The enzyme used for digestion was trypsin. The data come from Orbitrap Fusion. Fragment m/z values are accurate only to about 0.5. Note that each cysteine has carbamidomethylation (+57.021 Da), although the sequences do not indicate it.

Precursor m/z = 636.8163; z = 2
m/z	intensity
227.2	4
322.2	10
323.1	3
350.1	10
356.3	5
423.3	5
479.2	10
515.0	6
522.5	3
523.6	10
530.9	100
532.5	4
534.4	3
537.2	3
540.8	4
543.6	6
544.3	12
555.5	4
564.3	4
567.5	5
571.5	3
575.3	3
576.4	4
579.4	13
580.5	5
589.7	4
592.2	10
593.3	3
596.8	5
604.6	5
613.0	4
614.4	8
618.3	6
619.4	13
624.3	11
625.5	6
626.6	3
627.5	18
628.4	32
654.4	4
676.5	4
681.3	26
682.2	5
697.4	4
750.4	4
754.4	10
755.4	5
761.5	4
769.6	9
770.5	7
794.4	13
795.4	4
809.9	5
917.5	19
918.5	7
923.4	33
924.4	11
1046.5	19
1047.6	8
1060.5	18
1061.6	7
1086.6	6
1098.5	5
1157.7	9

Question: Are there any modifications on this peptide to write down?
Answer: No, nothing to report.

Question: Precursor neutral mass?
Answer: The value is 1271.618 Da, the product of (m/z − 1.00728) and 2.

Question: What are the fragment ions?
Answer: y5+ (537.2), y6+ (624.3), y7+ (681.3), y8+ (794.4), y9+ (923.4), y10+ (1086.6), b2+ (350.1), b3+ (479.2), b4+ (592.2), a2+ (322.2), a4+ (564.3), a10+ (1098.5), b4+ M+1 (593.3), y7+ M+1 (682.2), y8+ M+1 (795.4), y9+ M+1 (924.4)

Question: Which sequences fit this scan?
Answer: WYEIGSTAAFK [very high]